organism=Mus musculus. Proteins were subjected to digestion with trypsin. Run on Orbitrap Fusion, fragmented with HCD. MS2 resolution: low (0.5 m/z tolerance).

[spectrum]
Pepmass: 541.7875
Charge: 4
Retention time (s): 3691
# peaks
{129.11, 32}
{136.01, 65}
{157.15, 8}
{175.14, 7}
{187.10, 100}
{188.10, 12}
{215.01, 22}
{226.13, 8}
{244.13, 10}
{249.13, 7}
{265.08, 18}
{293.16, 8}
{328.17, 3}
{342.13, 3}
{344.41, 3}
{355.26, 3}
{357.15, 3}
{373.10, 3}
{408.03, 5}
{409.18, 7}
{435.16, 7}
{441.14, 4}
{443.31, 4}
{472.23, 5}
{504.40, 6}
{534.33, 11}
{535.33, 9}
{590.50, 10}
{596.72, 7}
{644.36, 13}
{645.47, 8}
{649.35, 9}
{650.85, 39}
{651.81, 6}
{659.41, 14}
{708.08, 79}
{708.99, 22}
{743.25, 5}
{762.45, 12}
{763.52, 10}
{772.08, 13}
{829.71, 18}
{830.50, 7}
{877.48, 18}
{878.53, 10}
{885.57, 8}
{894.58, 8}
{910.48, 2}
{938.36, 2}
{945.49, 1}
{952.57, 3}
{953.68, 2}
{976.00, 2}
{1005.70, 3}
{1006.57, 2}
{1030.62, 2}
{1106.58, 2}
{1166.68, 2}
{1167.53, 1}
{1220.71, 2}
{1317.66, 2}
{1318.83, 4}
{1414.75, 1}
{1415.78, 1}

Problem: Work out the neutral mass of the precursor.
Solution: 2163.121 Da. Working: subtract the proton mass 1.00728 from the m/z, then multiply by 4.

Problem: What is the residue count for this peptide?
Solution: It contains 18 residues.

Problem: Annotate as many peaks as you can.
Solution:
175.14	y1 +R
435.16	y3 +FL
534.33	y4 +V
649.35	y5 +D
762.45	y6 +L
877.48	y7 +D
1005.70	y8 +K
1106.58	y9 +T
1220.71	y10 +N
1317.66	y11 +P
659.41	y11 2+
1414.75	y12 +P
708.08	y12 2+
772.08	y13 2+ +K
829.71	y14 2+ +D
215.01	b2 +TL
644.36	b11 2+
157.15	y1-H2O
590.50	y15-H2O 3+
187.10	a2
136.01	imm(Y)
878.53	y7 13C
1006.57	y8 13C
1415.78	y12 13C

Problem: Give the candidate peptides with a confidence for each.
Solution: {"TLYEDKPPNTKDLDVFLR": "very strong, 99%"}

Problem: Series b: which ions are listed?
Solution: b2 and b11.

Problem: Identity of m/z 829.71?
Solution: mz=829.71; ion=y14 2+; description=the last 14 residues (DKPPNTKDLDVFLR), charge 2+

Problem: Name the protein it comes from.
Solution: Membrane-associated guanylate kinase, WW and PDZ domain-containing protein 3 (Magi3, Q9EQJ9), residues 716 to 733.

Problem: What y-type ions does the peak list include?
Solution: y1, y3, y4, y5, y6, y7, y8, y9, y10, y11, y12, y13 and y14.